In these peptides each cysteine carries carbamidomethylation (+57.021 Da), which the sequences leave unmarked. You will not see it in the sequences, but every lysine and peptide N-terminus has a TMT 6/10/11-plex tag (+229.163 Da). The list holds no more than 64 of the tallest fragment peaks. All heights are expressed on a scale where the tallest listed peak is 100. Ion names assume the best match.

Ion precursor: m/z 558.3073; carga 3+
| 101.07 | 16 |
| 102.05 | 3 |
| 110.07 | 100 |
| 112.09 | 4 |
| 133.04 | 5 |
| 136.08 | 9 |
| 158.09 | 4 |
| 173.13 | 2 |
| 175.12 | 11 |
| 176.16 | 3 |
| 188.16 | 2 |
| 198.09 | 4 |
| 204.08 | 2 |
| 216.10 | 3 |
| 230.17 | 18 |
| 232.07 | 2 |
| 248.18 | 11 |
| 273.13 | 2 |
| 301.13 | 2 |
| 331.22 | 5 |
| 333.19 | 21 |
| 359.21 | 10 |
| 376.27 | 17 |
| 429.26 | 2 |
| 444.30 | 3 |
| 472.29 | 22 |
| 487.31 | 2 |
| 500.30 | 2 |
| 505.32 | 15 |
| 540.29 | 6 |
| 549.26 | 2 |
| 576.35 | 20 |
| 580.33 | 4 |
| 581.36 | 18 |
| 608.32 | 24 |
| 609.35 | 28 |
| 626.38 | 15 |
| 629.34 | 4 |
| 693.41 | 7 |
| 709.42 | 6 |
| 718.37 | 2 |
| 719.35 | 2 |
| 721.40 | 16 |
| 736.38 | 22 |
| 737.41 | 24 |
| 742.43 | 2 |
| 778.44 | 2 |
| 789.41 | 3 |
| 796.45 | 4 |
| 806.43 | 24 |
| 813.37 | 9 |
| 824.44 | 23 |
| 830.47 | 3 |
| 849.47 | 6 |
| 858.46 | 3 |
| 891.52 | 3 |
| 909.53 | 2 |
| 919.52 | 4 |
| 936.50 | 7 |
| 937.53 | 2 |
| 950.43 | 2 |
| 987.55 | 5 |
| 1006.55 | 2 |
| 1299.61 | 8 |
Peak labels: [(376.27, "y(1) +K"), (505.32, "y(2) +E"), (576.35, "y(3) +A"), (736.38, "y(4) +C"), (849.47, "y(5) +L"), (936.50, "y(6) +S"), (359.21, "b(1) +E"), (472.29, "b(2) +L"), (609.35, "b(3) +H"), (737.41, "b(4) +Q"), (824.44, "b(5) +S"), (937.53, "b(6) +L"), (487.31, "y(2)-H2O"), (718.37, "y(4)-H2O"), (719.35, "y(4)-NH3"), (806.43, "b(5)-H2O"), (919.52, "b(6)-H2O"), (331.22, "a(1)"), (444.30, "a(2)"), (581.36, "a(3)"), (709.42, "a(4)"), (796.45, "a(5)"), (909.53, "a(6)"), (198.09, "int QS-H2O"), (204.08, "int CA-CO"), (216.10, "int QS"), (232.07, "int CA"), (101.07, "immonium Q"), (102.05, "immonium E"), (110.07, "immonium H"), (133.04, "immonium C(cam)"), (230.17, "cleaved tag")]
Match: ELHQSLCAEK
Confidence in the match: 99%
Formula: C66[13C]8H123N17[15N]2O22S
Theoretical neutral mass: 1671.9020 Da
Mass error: -1.1 ppm
Bond coverage: 9 of 9
Protein match: Signal peptidase complex subunit 2 (NEMVEDRAFT_v1g241683, A7RZ11)
Location: 191-200
Order not shown by the fragments: none

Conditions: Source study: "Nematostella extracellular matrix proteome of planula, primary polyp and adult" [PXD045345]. The sample originates from Nematostella vectensis. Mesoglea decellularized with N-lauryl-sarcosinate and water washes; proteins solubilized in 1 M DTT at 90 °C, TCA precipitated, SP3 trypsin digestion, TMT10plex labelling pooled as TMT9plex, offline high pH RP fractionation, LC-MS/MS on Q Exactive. Recorded for this sample: material: decellularized mesoglea (extracellular matrix). The proteins underwent trypsin digestion. MS/MS acquired on Q Exactive.